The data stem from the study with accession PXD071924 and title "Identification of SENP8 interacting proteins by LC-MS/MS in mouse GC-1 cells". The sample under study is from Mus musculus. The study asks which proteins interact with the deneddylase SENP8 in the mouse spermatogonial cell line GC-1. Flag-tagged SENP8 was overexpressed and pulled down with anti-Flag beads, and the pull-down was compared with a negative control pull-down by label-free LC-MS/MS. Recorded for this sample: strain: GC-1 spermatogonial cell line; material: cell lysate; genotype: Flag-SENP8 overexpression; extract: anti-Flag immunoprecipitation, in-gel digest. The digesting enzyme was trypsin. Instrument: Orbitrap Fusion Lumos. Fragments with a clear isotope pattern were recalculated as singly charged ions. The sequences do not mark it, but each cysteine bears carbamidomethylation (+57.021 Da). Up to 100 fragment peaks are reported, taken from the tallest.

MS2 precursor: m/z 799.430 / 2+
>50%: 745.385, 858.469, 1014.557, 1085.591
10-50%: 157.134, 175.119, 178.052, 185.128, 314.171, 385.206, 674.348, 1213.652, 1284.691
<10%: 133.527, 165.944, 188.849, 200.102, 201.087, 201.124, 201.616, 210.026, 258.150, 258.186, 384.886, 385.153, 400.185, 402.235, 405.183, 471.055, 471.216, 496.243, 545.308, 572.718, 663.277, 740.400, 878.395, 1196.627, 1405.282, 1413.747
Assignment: IAEAQAK(fo)LAEEQLR (prob. 0.90)
Modifications: formylation on K7; Chemical formula: C68H116N20O24; Calculated monoisotopic mass: 1596.8471 Da; Intensity explained: 78%; From protein: Arginine and glutamate-rich protein 1 (Arglu1, Q3UL36); Protein positions: 210-223; Precursor neutral mass: 1596.845 Da; Residues the ladder does not order: I1-A2, E11-L13
Marked peaks: 157.134 a2+ | 175.119 y1+ | 185.128 b2+ | 200.102 internal AQ | 201.087 internal AE | 314.171 b3+ | 385.206 b4+ | 400.185 internal AEAQ | 496.243 b5-NH3+ | 545.308 y4+ | 674.348 y5+ | 740.400 b7+ | 745.385 y6+ | 858.469 y7+ | 1014.557 y8+ | 1085.591 y9+ | 1196.627 y10-NH3+ | 1213.652 y10+ | 1284.691 y11+ | 1413.747 y12+